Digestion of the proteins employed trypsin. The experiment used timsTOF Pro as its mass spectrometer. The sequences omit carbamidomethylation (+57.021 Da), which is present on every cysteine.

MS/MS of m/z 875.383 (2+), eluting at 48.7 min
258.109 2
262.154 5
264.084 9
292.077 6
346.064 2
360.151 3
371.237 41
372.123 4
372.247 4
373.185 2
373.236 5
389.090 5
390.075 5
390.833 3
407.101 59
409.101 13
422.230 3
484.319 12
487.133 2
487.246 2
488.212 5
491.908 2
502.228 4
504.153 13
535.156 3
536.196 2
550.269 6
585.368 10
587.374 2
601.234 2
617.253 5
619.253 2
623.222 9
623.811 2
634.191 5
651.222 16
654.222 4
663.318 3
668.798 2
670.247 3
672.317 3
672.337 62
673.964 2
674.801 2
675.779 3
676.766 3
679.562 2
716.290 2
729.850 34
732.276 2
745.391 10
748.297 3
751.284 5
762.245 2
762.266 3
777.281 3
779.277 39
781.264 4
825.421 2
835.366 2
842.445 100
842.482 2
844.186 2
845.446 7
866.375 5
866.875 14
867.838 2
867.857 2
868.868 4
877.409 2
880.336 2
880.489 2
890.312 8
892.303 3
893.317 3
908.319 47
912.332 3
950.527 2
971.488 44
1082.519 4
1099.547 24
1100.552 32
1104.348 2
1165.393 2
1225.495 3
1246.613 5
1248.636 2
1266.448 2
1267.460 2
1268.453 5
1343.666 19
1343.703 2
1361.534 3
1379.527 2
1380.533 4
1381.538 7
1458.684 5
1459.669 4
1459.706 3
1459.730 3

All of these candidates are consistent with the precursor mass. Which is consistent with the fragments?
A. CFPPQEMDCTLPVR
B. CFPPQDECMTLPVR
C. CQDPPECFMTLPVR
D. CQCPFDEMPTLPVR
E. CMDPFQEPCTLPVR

Select E (CMDPFQEPCTLPVR).

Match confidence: firm
Matched peaks:
a2	264.084
b2	292.077
int DPF	360.151
y3	371.237
int PFQ	373.185
b3-18	389.090
b3	407.101
y4	484.319
int DPFQ	488.212
int PFQE	502.228
b4	504.153
y5	585.368
a5	623.222
y10^2	623.811
b5	651.222
y11^2	672.337
y12^2	729.850
y6	745.391
a6	751.284
b6-17	762.245
b6	779.277
y7-17	825.421
y7	842.445
precursor-18^2	866.375
precursor-17^2	866.875
b7-18	890.312
b7	908.319
y8	971.488
y9-17	1082.519
y9	1099.547
y9 13C	1100.552
b9	1165.393
y10	1246.613
b10	1266.448
b10 13C	1267.460
y11	1343.666
b11	1379.527
b11 13C	1380.533
y12	1458.684